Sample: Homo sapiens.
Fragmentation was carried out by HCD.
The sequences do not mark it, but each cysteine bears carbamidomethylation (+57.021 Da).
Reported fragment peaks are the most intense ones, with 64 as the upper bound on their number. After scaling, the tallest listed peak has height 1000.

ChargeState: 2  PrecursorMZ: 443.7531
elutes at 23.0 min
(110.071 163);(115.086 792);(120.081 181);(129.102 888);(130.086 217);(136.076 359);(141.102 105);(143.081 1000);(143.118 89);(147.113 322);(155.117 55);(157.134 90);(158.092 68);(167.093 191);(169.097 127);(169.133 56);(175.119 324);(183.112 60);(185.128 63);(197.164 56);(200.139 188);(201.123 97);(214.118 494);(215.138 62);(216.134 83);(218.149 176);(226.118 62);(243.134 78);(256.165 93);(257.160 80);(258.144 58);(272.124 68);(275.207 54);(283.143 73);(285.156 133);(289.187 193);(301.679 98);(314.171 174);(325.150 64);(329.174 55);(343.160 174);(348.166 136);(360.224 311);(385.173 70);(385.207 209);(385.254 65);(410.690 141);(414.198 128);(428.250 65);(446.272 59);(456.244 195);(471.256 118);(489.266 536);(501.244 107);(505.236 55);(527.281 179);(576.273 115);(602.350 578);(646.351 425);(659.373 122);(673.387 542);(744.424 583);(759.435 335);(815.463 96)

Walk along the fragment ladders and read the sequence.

Neutral precursor mass: 885.492 Da, from m/z 443.7531 at charge 2+.

Here is the y series, read from the C-terminus and starting from water plus a proton (19.018):
y1 147.113: +128.095 = K
y2 218.149: +71.036 = A
y3 289.187: +71.038 = A
y4 360.224: +71.037 = A
y5 489.266: +129.042 = E
y6 602.350: +113.084 = L/I
y7 673.387: +71.037 = A
y8 744.424: +71.037 = A
y9 815.463: +71.039 = A
Interval from the last y ion to the full peptide (MH+): 71.04 = A

From a start of one proton (1.007), the b ions read from the N-terminal end:
b2 143.081: +142.074 = possibly A + A
b3 214.118: +71.037 = A
b4 285.156: +71.038 = A
b6 527.281: +242.125 = a gap consistent with E + L/I, or K + N

We match the spectrum to AAAAIEAAAK, calculated mass 885.492 Da. These steps cannot tell L from I.

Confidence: 99%
Matched peaks:
b2+ 143.081
y1-H2O+ 129.102
a2+ 115.086
y8+ 744.424
y6+ 602.350
y7+ 673.387
y5+ 489.266
b3+ 214.118
y1+ 147.113
y4+ 360.224
y1-NH3+ 130.086
int. AAIE 385.207
y3+ 289.187
y2-H2O+ 200.139
b6+ 527.281
y2+ 218.149
int. AIE 314.171
int. EAAA 343.160
b4+ 285.156
y5-H2O+ 471.256
y6++ 301.679
y2-NH3+ 201.123
y9+ 815.463
int. AAI 256.165
int. AI-CO 157.134
a4+ 257.160
int. IE 243.134
int. EAA 272.124
int. AI 185.128
int. IE-CO 215.138